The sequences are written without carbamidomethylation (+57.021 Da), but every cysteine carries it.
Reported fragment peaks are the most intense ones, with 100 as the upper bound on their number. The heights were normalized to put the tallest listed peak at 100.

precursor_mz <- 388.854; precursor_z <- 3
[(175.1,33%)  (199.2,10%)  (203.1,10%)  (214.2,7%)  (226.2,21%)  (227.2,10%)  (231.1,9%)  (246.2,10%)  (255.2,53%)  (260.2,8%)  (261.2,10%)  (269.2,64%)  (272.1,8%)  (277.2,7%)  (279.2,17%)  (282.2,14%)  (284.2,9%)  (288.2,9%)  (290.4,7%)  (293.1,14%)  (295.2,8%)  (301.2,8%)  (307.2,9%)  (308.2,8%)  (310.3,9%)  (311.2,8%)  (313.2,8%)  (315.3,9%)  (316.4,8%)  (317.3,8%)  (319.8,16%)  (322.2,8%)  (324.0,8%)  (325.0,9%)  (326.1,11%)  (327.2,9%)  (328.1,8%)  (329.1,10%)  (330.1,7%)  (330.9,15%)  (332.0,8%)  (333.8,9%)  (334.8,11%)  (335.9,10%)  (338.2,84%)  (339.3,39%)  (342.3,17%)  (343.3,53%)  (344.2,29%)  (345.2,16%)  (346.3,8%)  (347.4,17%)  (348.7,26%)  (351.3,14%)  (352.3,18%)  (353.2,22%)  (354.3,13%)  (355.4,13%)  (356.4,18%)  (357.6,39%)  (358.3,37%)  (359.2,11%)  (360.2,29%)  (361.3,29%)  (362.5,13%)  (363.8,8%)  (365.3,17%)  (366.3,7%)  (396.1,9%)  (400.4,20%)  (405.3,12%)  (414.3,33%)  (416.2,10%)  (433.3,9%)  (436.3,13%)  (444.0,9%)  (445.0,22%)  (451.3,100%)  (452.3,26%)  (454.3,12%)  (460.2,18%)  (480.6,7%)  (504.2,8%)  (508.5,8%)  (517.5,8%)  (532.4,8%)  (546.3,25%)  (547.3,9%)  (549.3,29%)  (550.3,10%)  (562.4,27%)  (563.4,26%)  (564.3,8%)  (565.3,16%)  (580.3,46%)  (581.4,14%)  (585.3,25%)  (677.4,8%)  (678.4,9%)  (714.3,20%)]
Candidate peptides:
- GSHTAMELYR: firm, 99%
Modified residues: none
Elemental formula: C49H77N15O16S
Calculated mass: 1163.5393 Da
Matched intensity: 28%
Bond coverage: 6 of 9
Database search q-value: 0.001
Protein: ATP-dependent 6-phosphofructokinase (pfk, Q4E657)
Residues: 144-153
Taxon: Trypanosoma cruzi
Neutral mass: 1163.540 Da
Peak assignments: 175.1 = y1 +R; 338.2 = y2 +Y; 451.3 = y3 +L; 580.3 = y4 +E; 356.4 = y5++ +M; 282.2 = b3 +GSH; 585.3 = b6 +TAM; 293.1 = b6++; 714.3 = b7 +E; 357.6 = b7++; 414.3 = b8++ +L; 562.4 = y4-H2O; 452.3 = y3 isotope; 581.4 = y4 isotope

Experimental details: Organism: Trypanosoma cruzi Dm28c. Experimental condition: strain: Dm28c; treatment: pull-down bait TcSub2. Protease used: trypsin. Analysis was carried out on LTQ Orbitrap XL ETD. The fragment scans are low resolution (about ±0.5 m/z).